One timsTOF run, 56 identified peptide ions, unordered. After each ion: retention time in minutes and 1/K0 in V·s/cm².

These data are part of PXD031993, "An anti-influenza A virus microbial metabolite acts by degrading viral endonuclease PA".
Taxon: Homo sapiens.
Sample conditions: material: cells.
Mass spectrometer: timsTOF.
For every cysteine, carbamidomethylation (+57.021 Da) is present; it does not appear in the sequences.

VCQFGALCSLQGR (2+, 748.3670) RT 47.7 min; 1/K0 = 1.037
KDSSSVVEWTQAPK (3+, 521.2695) RT 29.6 min; 1/K0 = 0.832
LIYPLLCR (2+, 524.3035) RT 59.1 min; 1/K0 = 0.886
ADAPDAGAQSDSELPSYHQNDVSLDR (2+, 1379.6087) RT 36.5 min; 1/K0 = 1.335
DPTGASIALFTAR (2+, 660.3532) RT 61.4 min; 1/K0 = 0.951
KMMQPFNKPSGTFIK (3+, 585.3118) RT 34.2 min; 1/K0 = 0.875
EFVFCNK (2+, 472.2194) RT 33.2 min; 1/K0 = 0.810
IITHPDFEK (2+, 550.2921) RT 30.7 min; 1/K0 = 0.875
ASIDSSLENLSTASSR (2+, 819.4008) RT 43.8 min; 1/K0 = 1.063
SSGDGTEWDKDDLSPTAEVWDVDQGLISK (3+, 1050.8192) RT 73.9 min; 1/K0 = 1.056
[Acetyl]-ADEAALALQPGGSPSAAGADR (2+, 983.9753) RT 53.9 min; 1/K0 = 1.184
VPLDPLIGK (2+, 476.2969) RT 50.5 min; 1/K0 = 0.865
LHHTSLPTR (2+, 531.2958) RT 10.2 min; 1/K0 = 0.890
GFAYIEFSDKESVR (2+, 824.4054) RT 48.3 min; 1/K0 = 1.103
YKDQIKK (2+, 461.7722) RT 6.3 min; 1/K0 = 0.812
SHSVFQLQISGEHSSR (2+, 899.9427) RT 32.0 min; 1/K0 = 1.107
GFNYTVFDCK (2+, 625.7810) RT 50.0 min; 1/K0 = 0.932
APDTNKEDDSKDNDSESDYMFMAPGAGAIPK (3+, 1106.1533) RT 52.1 min; 1/K0 = 1.027
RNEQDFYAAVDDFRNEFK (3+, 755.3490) RT 64.0 min; 1/K0 = 1.005
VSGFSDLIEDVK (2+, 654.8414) RT 63.3 min; 1/K0 = 0.955
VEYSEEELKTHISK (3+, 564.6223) RT 22.7 min; 1/K0 = 0.846
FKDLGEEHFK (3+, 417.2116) RT 18.4 min; 1/K0 = 0.768
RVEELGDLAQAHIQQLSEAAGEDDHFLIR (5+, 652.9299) RT 70.6 min; 1/K0 = 0.937
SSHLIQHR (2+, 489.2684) RT 6.6 min; 1/K0 = 0.831
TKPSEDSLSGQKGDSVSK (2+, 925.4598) RT 7.5 min; 1/K0 = 1.136
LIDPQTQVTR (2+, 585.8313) RT 25.2 min; 1/K0 = 0.922
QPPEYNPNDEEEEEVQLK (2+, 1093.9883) RT 36.0 min; 1/K0 = 1.207
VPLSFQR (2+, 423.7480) RT 30.7 min; 1/K0 = 0.793
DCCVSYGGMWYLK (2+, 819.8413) RT 65.1 min; 1/K0 = 1.068
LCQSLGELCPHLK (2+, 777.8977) RT 41.7 min; 1/K0 = 1.092
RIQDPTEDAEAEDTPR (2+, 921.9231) RT 17.4 min; 1/K0 = 1.124
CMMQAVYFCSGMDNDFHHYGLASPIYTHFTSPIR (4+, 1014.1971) RT 76.2 min; 1/K0 = 1.184
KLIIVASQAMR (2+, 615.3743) RT 33.1 min; 1/K0 = 0.960
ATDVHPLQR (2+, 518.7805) RT 9.5 min; 1/K0 = 0.877
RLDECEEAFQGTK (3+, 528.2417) RT 19.4 min; 1/K0 = 0.831
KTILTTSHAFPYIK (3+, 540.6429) RT 40.8 min; 1/K0 = 0.897
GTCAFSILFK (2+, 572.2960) RT 69.0 min; 1/K0 = 0.892
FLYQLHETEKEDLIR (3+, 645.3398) RT 42.8 min; 1/K0 = 0.918
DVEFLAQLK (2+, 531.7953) RT 61.9 min; 1/K0 = 0.882
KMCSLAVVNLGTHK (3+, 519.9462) RT 31.6 min; 1/K0 = 0.825
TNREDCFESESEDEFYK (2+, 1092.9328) RT 33.6 min; 1/K0 = 1.188
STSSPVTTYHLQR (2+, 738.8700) RT 21.9 min; 1/K0 = 1.024
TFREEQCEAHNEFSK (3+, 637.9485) RT 13.1 min; 1/K0 = 0.900
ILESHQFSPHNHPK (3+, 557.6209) RT 8.9 min; 1/K0 = 0.865
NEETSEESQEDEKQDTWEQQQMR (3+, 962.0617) RT 21.4 min; 1/K0 = 0.989
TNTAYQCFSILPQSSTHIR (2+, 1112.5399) RT 52.6 min; 1/K0 = 1.254
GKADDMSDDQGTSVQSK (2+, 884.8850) RT 7.6 min; 1/K0 = 1.079
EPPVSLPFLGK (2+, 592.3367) RT 71.0 min; 1/K0 = 0.909
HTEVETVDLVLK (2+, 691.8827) RT 44.2 min; 1/K0 = 0.991
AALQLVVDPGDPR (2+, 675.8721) RT 51.6 min; 1/K0 = 0.994
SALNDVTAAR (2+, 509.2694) RT 20.3 min; 1/K0 = 0.842
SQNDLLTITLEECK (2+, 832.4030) RT 62.0 min; 1/K0 = 1.071
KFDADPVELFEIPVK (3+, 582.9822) RT 77.5 min; 1/K0 = 0.872
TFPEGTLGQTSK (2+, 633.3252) RT 30.1 min; 1/K0 = 0.927
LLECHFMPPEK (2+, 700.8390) RT 36.0 min; 1/K0 = 1.003
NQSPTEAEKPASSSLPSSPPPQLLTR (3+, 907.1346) RT 43.3 min; 1/K0 = 0.992